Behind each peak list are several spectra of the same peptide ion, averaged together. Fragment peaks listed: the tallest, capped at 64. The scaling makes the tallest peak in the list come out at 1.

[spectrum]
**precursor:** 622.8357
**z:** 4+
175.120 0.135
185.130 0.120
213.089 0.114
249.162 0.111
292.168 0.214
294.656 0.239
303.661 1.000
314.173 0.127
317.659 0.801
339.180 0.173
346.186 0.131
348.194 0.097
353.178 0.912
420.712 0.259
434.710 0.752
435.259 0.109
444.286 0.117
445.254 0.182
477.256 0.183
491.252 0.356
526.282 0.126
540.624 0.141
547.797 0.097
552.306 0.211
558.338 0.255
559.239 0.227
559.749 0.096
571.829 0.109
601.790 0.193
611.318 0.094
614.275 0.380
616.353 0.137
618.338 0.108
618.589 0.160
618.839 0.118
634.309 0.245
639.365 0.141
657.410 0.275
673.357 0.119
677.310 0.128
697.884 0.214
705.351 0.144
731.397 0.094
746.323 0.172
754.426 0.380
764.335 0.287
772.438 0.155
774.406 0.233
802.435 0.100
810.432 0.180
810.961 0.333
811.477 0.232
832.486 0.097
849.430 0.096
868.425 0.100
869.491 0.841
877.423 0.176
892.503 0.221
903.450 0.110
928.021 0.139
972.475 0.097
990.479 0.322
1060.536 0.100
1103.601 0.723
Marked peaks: 175.120 [y1 +R] | 346.186 [y3 +GN] | 445.254 [y4 +V] | 558.338 [y5 +L] | 657.410 [y6 +V] | 772.438 [y7 +D] | 869.491 [y8 +P] | 1103.601 [y10 +PH] | 552.306 [y10++] | 616.353 [y11++ +K] | 697.884 [y12++ +Y] | 754.426 [y13++ +I] | 892.503 [y15++ +YI] | 928.021 [y16++ +A] | 634.309 [b5] | 317.659 [b5++] | 705.351 [b6 +A] | 353.178 [b6++] | 434.710 [b7++ +Y] | 491.252 [b8++ +I] | 547.797 [b9++ +I] | 810.432 [b13++] | 540.624 [b13+++] | 611.318 [b15+++ +PD] | 618.338 [prec-H2O++++] | 618.589 [prec-NH3++++] | 213.089 [int PD] | 292.168 [int YK] | 348.194 [int AYI] | 526.282 [int YKPH] | 618.839 [prec-NH3++++ iso1]
Peptide matches:
1. ERNPHAYIIYKPHPDVLVGNR, almost certain, 99%
PTMs: none | Backbone bonds with an ion: 14 of 20

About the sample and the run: Sample from Escherichia coli. The spectra were recorded with HCD fragmentation.